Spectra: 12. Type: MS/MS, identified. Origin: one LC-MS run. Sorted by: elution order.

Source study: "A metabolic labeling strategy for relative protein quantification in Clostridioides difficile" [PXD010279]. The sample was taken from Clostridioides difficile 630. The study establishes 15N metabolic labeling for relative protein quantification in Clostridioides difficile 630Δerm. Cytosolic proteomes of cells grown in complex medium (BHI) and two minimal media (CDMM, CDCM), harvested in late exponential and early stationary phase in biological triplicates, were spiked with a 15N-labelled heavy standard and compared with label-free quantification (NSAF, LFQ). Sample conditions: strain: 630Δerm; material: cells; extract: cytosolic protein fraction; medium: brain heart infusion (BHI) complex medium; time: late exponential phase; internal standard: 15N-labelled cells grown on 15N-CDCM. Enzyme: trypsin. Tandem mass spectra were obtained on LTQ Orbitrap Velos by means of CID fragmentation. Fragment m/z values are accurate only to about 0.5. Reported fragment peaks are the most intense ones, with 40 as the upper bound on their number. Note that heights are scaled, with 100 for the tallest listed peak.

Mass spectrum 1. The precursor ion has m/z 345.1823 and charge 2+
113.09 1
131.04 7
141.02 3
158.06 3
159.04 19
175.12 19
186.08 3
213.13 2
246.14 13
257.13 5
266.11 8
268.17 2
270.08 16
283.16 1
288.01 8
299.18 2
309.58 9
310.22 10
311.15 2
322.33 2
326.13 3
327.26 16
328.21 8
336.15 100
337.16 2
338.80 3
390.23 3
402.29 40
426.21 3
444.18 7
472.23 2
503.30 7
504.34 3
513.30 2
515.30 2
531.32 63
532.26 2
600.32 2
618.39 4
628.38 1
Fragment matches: [(131.04, "a2"), (141.02, "b2-H2O"), (158.06, "y1-NH3"), (159.04, "b2"), (175.12, "y1"), (246.14, "y2"), (266.11, "y5++"), (270.08, "b3-H2O"), (288.01, "b3"), (309.58, "y6++"), (327.26, "y3-H2O"), (336.15, "parent-H2O++"), (402.29, "y4"), (426.21, "b5-H2O"), (444.18, "b5"), (513.30, "y5-H2O"), (531.32, "y5"), (532.26, "y5 13C"), (600.32, "y6-H2O"), (618.39, "y6")]
Candidates:
* ASEGVAR | 0.99
Mass error: -0.5 ppm
Intensity explained: 84%

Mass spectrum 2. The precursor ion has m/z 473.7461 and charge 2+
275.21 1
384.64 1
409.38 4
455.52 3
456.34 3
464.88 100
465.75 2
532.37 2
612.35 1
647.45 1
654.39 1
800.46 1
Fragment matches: [(275.21, "y3"), (409.38, "y8++"), (464.88, "parent-H2O++"), (532.37, "y5"), (654.39, "b6-H2O")]
Candidates:
* EGLDKEGAK | 0.99
Mass error: +1.0 ppm
Intensity explained: 89%

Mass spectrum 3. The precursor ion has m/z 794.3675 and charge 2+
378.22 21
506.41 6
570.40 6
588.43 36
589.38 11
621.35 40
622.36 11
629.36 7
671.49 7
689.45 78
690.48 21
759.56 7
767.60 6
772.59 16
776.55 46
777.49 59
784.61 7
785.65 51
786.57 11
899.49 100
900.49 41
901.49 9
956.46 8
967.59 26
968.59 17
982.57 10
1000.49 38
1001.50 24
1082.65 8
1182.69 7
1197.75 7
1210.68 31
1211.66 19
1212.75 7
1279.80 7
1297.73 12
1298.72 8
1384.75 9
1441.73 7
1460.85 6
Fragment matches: [(378.22, "y4"), (506.41, "b4"), (570.40, "y6-H2O"), (588.43, "y6"), (589.38, "y6 13C"), (621.35, "b5"), (622.36, "b5 13C"), (671.49, "y7-H2O"), (689.45, "y7"), (690.48, "y7 13C"), (784.61, "b6"), (785.65, "parent-H2O++"), (899.49, "b7"), (900.49, "b7 13C"), (967.59, "y9"), (968.59, "y9 13C"), (982.57, "b8-H2O"), (1000.49, "b8"), (1001.50, "b8 13C"), (1082.65, "y10"), (1182.69, "a10"), (1197.75, "y11"), (1210.68, "b10"), (1211.66, "b10 13C"), (1279.80, "b11-H2O"), (1297.73, "b11"), (1298.72, "b11 13C"), (1384.75, "b12"), (1441.73, "b13")]
Candidates:
* AYRDDYDTPISSGK | 0.99
Mass error: -0.5 ppm
Intensity explained: 79%

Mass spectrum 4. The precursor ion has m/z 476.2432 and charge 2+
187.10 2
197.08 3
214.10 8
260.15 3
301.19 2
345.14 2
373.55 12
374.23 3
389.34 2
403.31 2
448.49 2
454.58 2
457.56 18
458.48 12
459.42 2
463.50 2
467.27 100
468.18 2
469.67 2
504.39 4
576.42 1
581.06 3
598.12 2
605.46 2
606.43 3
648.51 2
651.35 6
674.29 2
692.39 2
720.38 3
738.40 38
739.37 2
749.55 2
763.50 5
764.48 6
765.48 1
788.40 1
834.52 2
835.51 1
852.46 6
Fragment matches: [(197.08, "b2-NH3"), (214.10, "b2"), (260.15, "y2"), (467.27, "parent-H2O++"), (504.39, "y4"), (651.35, "y5"), (720.38, "y6-H2O"), (738.40, "y6"), (739.37, "y6 13C"), (852.46, "y7")]
Candidates:
* VNSFDELK | 0.99
Mass error: +1.0 ppm
Intensity explained: 63%

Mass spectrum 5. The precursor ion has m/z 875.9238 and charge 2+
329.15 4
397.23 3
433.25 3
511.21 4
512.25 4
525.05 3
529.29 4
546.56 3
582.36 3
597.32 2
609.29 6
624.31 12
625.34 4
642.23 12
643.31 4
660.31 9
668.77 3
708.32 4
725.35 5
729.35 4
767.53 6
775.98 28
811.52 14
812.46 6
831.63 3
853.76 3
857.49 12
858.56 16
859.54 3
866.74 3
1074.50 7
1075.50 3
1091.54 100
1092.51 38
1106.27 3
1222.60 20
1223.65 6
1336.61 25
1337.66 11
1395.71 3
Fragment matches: [(397.23, "b4-H2O"), (511.21, "b5-H2O"), (512.25, "b5-NH3"), (529.29, "b5"), (609.29, "y5"), (642.23, "b6-H2O"), (660.31, "b6"), (668.77, "y12++"), (708.32, "y6"), (725.35, "y13++"), (729.35, "a7"), (775.98, "y14++"), (1074.50, "y10-NH3"), (1075.50, "y10-NH3 13C"), (1091.54, "y10"), (1092.51, "y10 13C"), (1222.60, "y11"), (1223.65, "y11 13C"), (1336.61, "y12"), (1337.66, "y12 13C")]
Candidates:
* TVTINMPNGDVNNYAK | 0.90
Mass error: -1.4 ppm
Intensity explained: 73%

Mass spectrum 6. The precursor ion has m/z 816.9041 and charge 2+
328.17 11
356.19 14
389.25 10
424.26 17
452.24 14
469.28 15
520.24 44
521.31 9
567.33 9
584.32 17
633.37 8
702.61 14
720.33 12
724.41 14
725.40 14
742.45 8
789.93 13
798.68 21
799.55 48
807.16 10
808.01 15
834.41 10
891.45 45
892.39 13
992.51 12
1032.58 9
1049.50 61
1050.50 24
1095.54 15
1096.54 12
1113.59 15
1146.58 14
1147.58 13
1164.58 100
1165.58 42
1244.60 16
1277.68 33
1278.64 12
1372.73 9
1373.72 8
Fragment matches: [(328.17, "a4"), (356.19, "b4"), (389.25, "y3"), (452.24, "b5-NH3"), (469.28, "b5"), (520.24, "y4"), (521.31, "y4 13C"), (567.33, "b6-NH3"), (584.32, "b6"), (633.37, "y5"), (720.33, "y6"), (724.41, "b8-H2O"), (725.40, "b8-NH3"), (742.45, "b8"), (799.55, "b9"), (808.01, "parent-H2O++"), (834.41, "y7"), (891.45, "y8"), (892.39, "y8 13C"), (992.51, "y9"), (1032.58, "y10-NH3"), (1049.50, "y10"), (1050.50, "y10 13C"), (1095.54, "b12-H2O"), (1113.59, "b12"), (1146.58, "y11-H2O"), (1164.58, "y11"), (1165.58, "y11 13C"), (1244.60, "b13"), (1277.68, "y12"), (1278.64, "y12 13C"), (1372.73, "b14 or y13-H2O")]
Candidates:
* AGNLIDGTGNSIMQNK | 0.99
Mass error: -0.0 ppm
Intensity explained: 86%

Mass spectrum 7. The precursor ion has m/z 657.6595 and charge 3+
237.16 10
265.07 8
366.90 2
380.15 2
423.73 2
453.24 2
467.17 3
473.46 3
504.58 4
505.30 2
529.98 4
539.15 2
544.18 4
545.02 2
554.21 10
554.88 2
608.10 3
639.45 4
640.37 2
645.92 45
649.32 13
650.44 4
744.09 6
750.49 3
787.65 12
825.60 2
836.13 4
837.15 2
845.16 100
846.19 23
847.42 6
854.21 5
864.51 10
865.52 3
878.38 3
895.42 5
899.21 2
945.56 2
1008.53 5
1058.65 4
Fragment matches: [(237.16, "a2"), (265.07, "b2"), (380.15, "b3"), (453.24, "y3"), (467.17, "b4"), (529.98, "y9-H2O++"), (539.15, "y9++"), (554.21, "b11++"), (649.32, "y5"), (650.44, "y5 13C"), (744.09, "y14-H2O++"), (750.49, "y6"), (787.65, "y15-H2O++"), (825.60, "b16++"), (845.16, "y16-H2O++"), (854.21, "y16++"), (864.51, "y7"), (865.52, "y7 13C"), (878.38, "b9-NH3"), (895.42, "b9"), (1008.53, "b10"), (1058.65, "y9-H2O")]
Candidates:
* TYDSGNTGVLVNTPVMFR | 0.99
Mass error: -0.0 ppm
Intensity explained: 66%

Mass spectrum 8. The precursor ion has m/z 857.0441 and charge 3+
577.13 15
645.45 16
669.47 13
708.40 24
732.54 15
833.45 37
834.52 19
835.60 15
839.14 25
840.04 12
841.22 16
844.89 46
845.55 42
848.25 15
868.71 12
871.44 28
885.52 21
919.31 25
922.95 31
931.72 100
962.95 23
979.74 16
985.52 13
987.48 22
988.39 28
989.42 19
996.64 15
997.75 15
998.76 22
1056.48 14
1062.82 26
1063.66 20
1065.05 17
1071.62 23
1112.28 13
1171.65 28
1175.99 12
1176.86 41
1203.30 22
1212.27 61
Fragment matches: [(669.47, "y5"), (708.40, "b7"), (871.44, "y7 or b8"), (885.52, "b17++"), (931.72, "y16++"), (985.52, "b9"), (988.39, "y17++"), (1056.48, "y9"), (1065.05, "b20++"), (1171.65, "y10"), (1176.86, "y21++"), (1203.30, "b22-H2O++"), (1212.27, "b22++")]
Candidates:
* SEGSYAIYNENGLDGQAMLDYMK | 0.90
Mass error: -1.7 ppm
Intensity explained: 42%

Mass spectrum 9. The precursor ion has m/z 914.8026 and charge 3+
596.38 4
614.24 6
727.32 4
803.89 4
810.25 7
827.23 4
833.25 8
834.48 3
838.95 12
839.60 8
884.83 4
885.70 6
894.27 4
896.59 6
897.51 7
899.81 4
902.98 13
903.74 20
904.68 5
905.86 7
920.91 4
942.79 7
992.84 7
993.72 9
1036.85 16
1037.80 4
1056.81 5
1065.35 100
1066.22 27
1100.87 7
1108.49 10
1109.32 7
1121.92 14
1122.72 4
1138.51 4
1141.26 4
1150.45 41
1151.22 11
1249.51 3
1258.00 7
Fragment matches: [(596.38, "b6-H2O"), (614.24, "b6"), (838.95, "y24+++"), (903.74, "y8"), (904.68, "y8 13C"), (942.79, "y17++"), (1036.85, "y19++"), (1065.35, "y20++"), (1121.92, "y21++"), (1150.45, "y22++")]
Candidates:
* DLSQGIGSTDTGNLTHEIPAIQAYIK | 0.90
Mass error: -0.4 ppm
Intensity explained: 52%

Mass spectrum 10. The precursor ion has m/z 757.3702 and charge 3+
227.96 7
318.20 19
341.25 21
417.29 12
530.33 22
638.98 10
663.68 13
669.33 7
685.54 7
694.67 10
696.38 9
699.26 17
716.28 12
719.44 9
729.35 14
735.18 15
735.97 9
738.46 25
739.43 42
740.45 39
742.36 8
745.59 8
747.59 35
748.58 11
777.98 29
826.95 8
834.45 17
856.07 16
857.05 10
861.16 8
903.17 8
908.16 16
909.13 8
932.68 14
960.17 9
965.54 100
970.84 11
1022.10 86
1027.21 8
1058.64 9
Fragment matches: [(227.96, "b2"), (341.25, "b3"), (638.98, "y12++"), (696.38, "y13++"), (716.28, "b6"), (719.44, "y19+++"), (777.98, "y14++"), (834.45, "y15++"), (908.16, "y16++"), (965.54, "y17++"), (1022.10, "y18++")]
Candidates:
* NLIDFIYDSPSSFHAVESTK | 0.90
Mass error: -0.7 ppm
Intensity explained: 43%

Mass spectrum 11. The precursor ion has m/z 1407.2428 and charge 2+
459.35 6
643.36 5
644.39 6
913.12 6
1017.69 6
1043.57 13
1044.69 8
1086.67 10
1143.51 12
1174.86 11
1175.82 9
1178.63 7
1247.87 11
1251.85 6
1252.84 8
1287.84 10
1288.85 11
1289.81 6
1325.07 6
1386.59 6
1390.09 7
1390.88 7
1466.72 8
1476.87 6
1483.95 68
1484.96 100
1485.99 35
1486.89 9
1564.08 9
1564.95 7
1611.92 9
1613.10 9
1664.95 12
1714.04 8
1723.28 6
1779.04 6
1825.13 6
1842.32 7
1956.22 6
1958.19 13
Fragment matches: [(459.35, "b4"), (643.36, "b6"), (1043.57, "y9"), (1044.69, "y9 13C"), (1174.86, "y10"), (1175.82, "y10 13C"), (1178.63, "y21++"), (1251.85, "y22++"), (1287.84, "y11"), (1483.95, "y13"), (1611.92, "y14"), (1613.10, "y14 13C"), (1956.22, "y17")]
Candidates:
* [-17.0265]-QTVFAISQDQTKPVLMGELLEIVDR | 0.90
Mass error: +1.1 ppm
Intensity explained: 34%

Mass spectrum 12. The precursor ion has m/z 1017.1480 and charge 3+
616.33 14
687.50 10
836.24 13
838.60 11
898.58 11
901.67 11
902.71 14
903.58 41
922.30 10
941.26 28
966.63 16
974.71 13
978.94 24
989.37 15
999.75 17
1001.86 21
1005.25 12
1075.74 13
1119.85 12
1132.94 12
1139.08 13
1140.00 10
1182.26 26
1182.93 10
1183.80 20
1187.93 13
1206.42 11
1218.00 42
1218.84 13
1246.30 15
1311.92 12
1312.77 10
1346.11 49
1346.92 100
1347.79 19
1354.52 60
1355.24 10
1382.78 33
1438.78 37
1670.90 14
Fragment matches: [(616.33, "y4"), (687.50, "y5"), (836.24, "b16++"), (901.67, "b17++"), (1001.86, "b19++"), (1132.94, "y19++ or b21++"), (1182.26, "b22++"), (1183.80, "y20++"), (1218.00, "b23++"), (1670.90, "b16")]
Candidates:
* TPVFAPATVQEAVDMIMEAFDVADYYR | 0.90
Mass error: -0.9 ppm
Intensity explained: 22%